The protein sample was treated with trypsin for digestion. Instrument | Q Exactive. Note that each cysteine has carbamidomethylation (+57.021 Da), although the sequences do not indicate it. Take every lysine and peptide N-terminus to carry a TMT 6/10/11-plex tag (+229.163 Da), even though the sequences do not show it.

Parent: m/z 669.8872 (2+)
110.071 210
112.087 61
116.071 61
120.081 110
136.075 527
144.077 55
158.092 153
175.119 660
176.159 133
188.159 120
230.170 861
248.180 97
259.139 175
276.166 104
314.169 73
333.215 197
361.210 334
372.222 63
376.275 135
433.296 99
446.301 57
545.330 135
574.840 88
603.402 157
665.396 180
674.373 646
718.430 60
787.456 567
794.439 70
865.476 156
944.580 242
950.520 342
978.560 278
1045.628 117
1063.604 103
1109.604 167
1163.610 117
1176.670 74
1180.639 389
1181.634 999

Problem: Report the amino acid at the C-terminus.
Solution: R, arginine.

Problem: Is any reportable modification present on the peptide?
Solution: Nope.

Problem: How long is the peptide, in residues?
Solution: It has 9 residues.

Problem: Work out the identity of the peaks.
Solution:
R-17 immonium 112.09
Y immonium 136.08
y1-17 158.09
y1 175.12
cleaved tag 230.17
y2-17 259.14
y2 276.17
int LAE 314.17
a1 333.22
b1 361.21
y3-17 372.22
a2 446.30
b3 545.33
y5 665.40
b4 674.37
b5 787.46
y6 794.44
y7 865.48
b6 950.52
y8 978.56
b7 1063.60

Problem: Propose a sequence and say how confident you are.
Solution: MLAEIYLTR - firm, 99%

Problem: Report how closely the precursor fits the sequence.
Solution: The error is +1.4 ppm, given a calculated m/z of 669.8863.

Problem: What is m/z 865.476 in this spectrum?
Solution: mz=865.476; ion=y7; description=the last 7 residues (AEIYLTR), charge 1+